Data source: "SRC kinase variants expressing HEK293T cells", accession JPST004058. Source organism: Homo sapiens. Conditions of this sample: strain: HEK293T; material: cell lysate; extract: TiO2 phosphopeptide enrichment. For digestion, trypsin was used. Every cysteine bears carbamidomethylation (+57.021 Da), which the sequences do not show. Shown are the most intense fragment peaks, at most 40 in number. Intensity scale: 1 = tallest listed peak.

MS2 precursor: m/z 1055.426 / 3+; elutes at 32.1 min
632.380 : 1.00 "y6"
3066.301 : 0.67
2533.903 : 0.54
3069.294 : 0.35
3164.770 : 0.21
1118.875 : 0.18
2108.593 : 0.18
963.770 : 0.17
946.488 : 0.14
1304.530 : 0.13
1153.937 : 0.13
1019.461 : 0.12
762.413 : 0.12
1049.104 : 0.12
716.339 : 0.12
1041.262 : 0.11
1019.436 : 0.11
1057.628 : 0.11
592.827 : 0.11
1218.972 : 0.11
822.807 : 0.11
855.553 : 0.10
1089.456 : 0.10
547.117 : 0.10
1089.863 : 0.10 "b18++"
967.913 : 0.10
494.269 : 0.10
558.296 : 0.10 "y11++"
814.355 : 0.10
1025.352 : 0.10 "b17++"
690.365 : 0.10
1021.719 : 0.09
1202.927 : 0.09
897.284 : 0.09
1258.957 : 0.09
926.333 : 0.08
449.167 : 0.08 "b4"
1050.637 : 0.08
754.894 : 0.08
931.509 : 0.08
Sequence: ADDFPVRDDPS[Phospho]DVT[Phospho]DEDEGPAEPPPPPK (low, 60%); else other (low, 40%)
Precursor neutral mass: 3163.256 Da